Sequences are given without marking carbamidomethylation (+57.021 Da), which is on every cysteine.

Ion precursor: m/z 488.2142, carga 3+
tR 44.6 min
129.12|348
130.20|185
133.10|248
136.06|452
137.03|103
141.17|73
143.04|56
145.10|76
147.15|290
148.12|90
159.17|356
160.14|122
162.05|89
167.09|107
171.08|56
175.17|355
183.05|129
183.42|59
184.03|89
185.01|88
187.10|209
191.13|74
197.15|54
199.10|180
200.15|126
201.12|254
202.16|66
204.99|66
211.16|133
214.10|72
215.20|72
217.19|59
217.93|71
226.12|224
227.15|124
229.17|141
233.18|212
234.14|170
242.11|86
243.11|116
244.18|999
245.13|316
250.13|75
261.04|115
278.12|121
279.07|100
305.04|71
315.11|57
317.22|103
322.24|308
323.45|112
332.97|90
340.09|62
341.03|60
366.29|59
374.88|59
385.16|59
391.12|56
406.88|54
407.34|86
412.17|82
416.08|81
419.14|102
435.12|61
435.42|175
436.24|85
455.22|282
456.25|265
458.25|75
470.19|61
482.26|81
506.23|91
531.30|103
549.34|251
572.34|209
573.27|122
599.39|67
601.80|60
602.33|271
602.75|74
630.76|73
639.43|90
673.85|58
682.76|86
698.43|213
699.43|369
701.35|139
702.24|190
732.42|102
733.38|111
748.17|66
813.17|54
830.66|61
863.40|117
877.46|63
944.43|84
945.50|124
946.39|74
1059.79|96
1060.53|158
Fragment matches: {"159.17": "a2", "175.17": "y1", "187.10": "b2", "226.12": "b3-H2O", "244.18": "b3", "317.22": "b6²⁺", "322.24": "y2", "416.08": "y6²⁺", "435.42": "y3", "482.26": "prec-H2O³⁺", "572.34": "y4", "701.35": "y5", "944.43": "y7"}
Suggested sequence: VSGCDNEEHLFR
Est. probability: 99%
Next best: n/a
Modified residues: only the fixed ones
Formula: C60H91N19O22S
Error: -6.8 ppm
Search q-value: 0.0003
Protein match: CHK kinase-like domain-containing protein (AB1Y20_002776, A0AB34JC41)
Position in protein: 234-245
Precursor neutral mass: 1461.621 Da

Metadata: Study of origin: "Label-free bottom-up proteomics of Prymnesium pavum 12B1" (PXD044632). The sample analysed here came from Prymnesium parvum. The sample: strain: 12B1; material: lyophilized cell pellet; extract: tryptic peptides (urea/SDS lysate). The peptides result from digestion with trypsin. Instrument: Orbitrap Fusion; fragmentation: HCD. Fragment tolerance: 0.5 m/z.